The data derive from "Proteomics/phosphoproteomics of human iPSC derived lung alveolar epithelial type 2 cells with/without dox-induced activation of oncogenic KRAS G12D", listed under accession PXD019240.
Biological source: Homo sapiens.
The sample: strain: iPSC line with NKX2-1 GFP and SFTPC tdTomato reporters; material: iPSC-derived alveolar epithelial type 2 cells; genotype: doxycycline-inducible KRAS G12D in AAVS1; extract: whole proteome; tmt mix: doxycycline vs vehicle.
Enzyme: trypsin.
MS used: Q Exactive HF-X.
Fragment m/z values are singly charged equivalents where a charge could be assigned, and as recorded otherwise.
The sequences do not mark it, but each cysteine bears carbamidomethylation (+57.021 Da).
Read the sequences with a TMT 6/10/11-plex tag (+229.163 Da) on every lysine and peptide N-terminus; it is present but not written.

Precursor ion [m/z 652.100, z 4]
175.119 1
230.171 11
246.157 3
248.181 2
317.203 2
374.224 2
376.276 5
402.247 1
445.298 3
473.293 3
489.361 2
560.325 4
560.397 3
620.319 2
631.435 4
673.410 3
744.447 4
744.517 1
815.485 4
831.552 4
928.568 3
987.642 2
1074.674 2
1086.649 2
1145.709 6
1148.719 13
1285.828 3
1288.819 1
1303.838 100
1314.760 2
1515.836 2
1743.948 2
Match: AYHQKIDSNLDELSMGLGR - 0.90
Theoretical neutral mass: 2604.3736 Da
Intensity explained: 12%
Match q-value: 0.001
Observed mass: 2604.371 Da
Residues whose order the peaks leave open: A1-K5, I6-D7, S8-N9, L10-D11, E12-L13, S14-M15, G16-G18
Annotation:
- y1, 175.119
- tag ion, 230.171
- y4, 402.247
- y6, 620.319
- b5, 1086.649
- b7, 1314.760
- b9, 1515.836
- b11, 1743.948